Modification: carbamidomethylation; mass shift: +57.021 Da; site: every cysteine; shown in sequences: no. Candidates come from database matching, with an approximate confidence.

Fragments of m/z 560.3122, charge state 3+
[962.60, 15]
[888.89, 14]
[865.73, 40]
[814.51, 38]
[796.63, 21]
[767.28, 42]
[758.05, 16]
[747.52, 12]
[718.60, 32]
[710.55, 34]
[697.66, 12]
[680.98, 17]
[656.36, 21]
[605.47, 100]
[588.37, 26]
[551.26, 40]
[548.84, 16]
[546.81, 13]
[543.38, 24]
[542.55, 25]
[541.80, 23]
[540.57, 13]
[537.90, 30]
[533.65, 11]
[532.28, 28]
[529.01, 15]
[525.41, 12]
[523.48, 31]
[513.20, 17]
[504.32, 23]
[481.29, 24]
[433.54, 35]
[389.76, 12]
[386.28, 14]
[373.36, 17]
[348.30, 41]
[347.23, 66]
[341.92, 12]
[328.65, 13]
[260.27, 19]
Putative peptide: ANQTQLSAFLTMLLK
Est. probability: 0.99
Modified residues: none
Formula: C75H127N19O22S
Share of listed intensity explained: 53%
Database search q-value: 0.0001
From protein: Uncharacterized protein (Tb11.02.3670, Q385I0)
Position in protein: 496-510
Measured neutral mass: 1677.915 Da
Order not shown by the fragments: A1-N2, Q3-L6, S7-A8
Peak labels: y_2 260.27, y_3 373.36, y_7^2+ 433.54, b_9^2+ 481.29, y_4 504.32, b_5-18 525.41, b_10-18^2+ 529.01, b_10^2+ 537.90, b_11^2+ or y_5-17 588.37, y_5 605.47, b_6 656.36, b_13^2+ 710.55, y_6 718.60, y_13^2+ 747.52, b_14-18^2+ 758.05, b_14^2+ 767.28, b_8 814.51, y_7 865.73

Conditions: Sampled organism(s): Trypanosoma brucei brucei TREU927. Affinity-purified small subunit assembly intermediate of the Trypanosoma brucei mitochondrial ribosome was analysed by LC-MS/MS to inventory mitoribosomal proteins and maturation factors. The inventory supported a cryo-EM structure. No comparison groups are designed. The enzyme used for digestion was trypsin. Source instrument: LTQ Orbitrap Elite. The fragment scans are low resolution (about ±0.5 m/z).